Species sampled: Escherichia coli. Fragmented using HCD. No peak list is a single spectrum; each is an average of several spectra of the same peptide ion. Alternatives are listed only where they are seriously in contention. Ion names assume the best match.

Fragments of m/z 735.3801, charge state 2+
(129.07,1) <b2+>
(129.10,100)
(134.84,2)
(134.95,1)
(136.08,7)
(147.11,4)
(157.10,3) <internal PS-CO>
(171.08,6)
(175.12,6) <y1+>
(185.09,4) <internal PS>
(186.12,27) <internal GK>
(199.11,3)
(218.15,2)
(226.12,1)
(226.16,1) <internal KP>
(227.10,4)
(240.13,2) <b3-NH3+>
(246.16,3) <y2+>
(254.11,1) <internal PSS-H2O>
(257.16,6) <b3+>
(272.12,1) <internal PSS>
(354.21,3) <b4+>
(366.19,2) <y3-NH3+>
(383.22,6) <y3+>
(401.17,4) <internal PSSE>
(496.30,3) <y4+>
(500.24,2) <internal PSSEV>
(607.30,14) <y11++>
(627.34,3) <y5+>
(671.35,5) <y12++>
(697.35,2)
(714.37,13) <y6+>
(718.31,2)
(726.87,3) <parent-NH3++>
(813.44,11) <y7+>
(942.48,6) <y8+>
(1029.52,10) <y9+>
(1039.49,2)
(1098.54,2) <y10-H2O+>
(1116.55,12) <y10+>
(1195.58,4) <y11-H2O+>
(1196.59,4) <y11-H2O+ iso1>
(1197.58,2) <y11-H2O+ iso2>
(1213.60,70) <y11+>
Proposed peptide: AGKPSSEVSMIHAR, probability 99%
Monoisotopic mass: 1468.7456 Da
Intensity explained: 64%
Backbone bonds with an ion: 12 of 13
Protein match: Osmotically-inducible putative lipoprotein OsmE (osmE, P0ADB1)
Protein's organism: Escherichia coli
Order taken from the database: A1-G2